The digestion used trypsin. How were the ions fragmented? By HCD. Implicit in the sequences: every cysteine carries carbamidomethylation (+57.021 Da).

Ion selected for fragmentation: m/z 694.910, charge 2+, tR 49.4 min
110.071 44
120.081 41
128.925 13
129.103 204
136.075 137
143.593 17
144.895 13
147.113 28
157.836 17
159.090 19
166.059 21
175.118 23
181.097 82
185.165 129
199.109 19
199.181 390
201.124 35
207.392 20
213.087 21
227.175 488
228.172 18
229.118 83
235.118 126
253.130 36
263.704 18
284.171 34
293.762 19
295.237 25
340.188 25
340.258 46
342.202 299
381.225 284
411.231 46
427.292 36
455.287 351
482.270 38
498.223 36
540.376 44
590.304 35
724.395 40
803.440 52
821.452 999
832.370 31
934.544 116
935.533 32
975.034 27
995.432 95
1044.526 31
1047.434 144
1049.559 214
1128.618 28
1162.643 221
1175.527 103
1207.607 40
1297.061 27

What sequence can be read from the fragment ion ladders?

The 2+ precursor ion, m/z 694.910, has neutral mass 1387.805 Da.

In the y series, reading runs from the C-terminus and begins at water plus a proton (19.018):
y1 147.113: +128.095 = K
y2 284.171: +137.058 = H
y3 381.225: +97.054 = P
y4 482.270: +101.045 = T
y6 724.395: +242.125 = a gap (could be E + L/I, or K + N, in either order)
y7 821.452: +97.057 = P
y8 934.544: +113.092 = L/I
y9 1049.559: +115.015 = D
y10 1162.643: +113.084 = L/I
From the last y ion up to MH+: 226.17 = possibly L/I + L/I

b series (read from the N-terminus; start 1.007, a proton):
b2 227.175: +226.168 = possibly L/I + L/I
b3 340.258: +113.083 = L/I
b4 455.287: +115.029 = D

These singly charged ions give only part of the sequence: <226.168>LDLP<242.125>TPHK. L is written for L/I.

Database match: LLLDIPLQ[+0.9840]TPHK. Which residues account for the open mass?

226.168 = LL (calculated 226.168)
242.125 = LQ[+0.9840] (calculated 242.127)
Calculated mass 1387.808 Da; observed 1387.805 Da.

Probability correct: 99%
Assigned peaks: 147.113 = y1 +K; 284.171 = y2 +H; 381.225 = y3 +P; 482.270 = y4 +T; 724.395 = y6 +LQ[+0.9840]; 821.452 = y7 +P; 411.231 = y7^2+; 934.544 = y8 +I; 1049.559 = y9 +D; 1162.643 = y10 +L; 227.175 = b2 +LL; 340.258 = b3 +L; 455.287 = b4 +D; 129.103 = y1-H2O; 803.440 = y7-H2O; 199.181 = a2; 427.292 = a4; 181.097 = int TP-H2O; 199.109 = int TP; 201.124 = int LD-CO; 229.118 = int LD; 235.118 = int PH; 340.188 = int PLQ[+0.9840]; 342.202 = int LLD; 110.071 = imm(H)